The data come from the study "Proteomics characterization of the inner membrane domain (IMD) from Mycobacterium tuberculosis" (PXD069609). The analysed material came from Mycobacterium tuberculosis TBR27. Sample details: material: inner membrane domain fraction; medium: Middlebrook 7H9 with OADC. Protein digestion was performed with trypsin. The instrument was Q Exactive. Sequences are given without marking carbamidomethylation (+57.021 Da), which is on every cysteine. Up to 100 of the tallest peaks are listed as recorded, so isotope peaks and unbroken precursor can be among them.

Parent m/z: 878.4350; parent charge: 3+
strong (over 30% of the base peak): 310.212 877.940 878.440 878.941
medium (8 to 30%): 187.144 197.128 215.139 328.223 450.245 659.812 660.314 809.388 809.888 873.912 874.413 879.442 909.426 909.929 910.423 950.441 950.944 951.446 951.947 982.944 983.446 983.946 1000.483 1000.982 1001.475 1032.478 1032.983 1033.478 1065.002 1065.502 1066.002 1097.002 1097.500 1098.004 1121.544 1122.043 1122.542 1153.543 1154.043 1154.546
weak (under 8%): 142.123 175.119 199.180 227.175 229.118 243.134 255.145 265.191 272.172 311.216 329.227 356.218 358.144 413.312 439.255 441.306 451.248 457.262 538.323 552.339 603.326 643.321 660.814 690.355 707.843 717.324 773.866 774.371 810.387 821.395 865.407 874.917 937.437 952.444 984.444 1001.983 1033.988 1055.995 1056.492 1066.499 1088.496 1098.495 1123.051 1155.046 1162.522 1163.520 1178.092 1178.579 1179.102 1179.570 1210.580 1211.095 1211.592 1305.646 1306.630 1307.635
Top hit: LTILEVM(+15.99)AEAIDRPDEMSPYAPR, probability 99%
Mods: oxidation on M7
Theoretical neutral mass: 2632.2877 Da
Precursor mass error: -1.7 ppm
Explained intensity: 81%
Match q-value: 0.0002
Protein's organism: Mycobacterium tuberculosis
Neutral mass: 2632.283 Da
Identified fragments:
175.119,y1
187.144,a2
197.128,b2-18
199.180,IL-28 internal
215.139,b2
227.175,IL internal
229.118,EV internal
243.134,LE internal
255.145,y2-17
272.172,y2
310.212,b3-18
311.216,b3-18 iso1
328.223,b3
329.227,b3 iso1
356.218,ILE internal
413.312,a4
441.306,b4
457.262,TILE internal
552.339,b5-18
603.326,y5
659.812,y11^2
660.314,y11^2 iso1
660.814,y11^2 iso2
690.355,y6
717.324,y12^2
773.866,y13^2
774.371,y13^2 iso1
809.388,y14^2
809.888,y14^2 iso1
810.387,y14^2 iso2
821.395,y7
873.912,y15^2
874.413,y15^2 iso1
874.917,y15^2 iso2
878.440,parent^3
909.426,y16^2
909.929,y16^2 iso1
910.423,y16^2 iso2
950.441,y8
950.944,y17-64^2
951.446,y17-64^2 iso1
951.947,y17-64^2 iso2
952.444,y17-64^2 iso3
982.944,y17^2
983.446,y17^2 iso1
983.946,y17^2 iso2
984.444,y17^2 iso3
1000.483,y18-64^2
1000.982,y18-64^2 iso1
1001.475,y18-64^2 iso2
1001.983,y18-64^2 iso3
1032.478,y18^2
1032.983,y18^2 iso1
1033.478,y18^2 iso2
1033.988,y18^2 iso3
1055.995,b19-17^2
1056.492,b19-17^2 iso1
1065.002,y19-64^2
1065.502,y19-64^2 iso1
1066.002,y19-64^2 iso2
1066.499,y19-64^2 iso3
1088.496,y19-17^2
1097.002,y19^2
1097.500,y19^2 iso1
1098.004,y19^2 iso2
1098.495,y19^2 iso3
1121.544,y20-64^2
1122.043,y20-64^2 iso1
1122.542,y20-64^2 iso2
1123.051,y20-64^2 iso3
1153.543,y20^2
1154.043,y20^2 iso1
1154.546,y20^2 iso2
1155.046,y20^2 iso3
1162.522,y10
1163.520,y10 iso1